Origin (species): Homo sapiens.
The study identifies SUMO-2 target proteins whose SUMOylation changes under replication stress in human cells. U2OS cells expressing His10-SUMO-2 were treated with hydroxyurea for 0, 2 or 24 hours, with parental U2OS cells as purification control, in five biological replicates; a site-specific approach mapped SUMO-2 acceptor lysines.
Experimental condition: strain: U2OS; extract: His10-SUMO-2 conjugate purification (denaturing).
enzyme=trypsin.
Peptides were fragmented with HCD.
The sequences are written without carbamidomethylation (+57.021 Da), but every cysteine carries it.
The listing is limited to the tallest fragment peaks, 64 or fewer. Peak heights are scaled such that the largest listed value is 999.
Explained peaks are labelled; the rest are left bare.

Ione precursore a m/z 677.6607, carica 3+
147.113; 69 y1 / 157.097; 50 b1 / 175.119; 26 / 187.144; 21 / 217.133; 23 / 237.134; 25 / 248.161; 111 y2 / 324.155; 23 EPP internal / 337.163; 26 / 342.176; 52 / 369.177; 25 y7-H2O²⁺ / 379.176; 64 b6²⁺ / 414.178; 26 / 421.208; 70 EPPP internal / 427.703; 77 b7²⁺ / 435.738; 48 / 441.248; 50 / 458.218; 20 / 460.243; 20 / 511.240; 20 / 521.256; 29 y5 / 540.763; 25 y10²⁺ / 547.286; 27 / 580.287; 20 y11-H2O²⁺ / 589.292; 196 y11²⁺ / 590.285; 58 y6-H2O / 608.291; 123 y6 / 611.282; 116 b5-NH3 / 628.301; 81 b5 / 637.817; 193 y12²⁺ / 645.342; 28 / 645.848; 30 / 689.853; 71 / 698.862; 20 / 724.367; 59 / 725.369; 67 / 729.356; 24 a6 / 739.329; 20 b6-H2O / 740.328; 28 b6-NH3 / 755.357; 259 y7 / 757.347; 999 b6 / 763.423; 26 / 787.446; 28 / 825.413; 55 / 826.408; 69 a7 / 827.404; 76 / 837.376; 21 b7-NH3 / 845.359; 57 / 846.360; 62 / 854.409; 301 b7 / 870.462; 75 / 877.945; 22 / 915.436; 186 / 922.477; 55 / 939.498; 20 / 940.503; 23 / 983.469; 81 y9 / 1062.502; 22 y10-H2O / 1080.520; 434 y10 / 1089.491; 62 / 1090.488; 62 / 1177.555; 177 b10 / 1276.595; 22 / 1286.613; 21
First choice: [Carbamyl]-IERGEEPPPEVFSTGDTK (99%)
Matched intensity: 71% | Cleavages seen: 12 of 17 | Protein's organism: Homo sapiens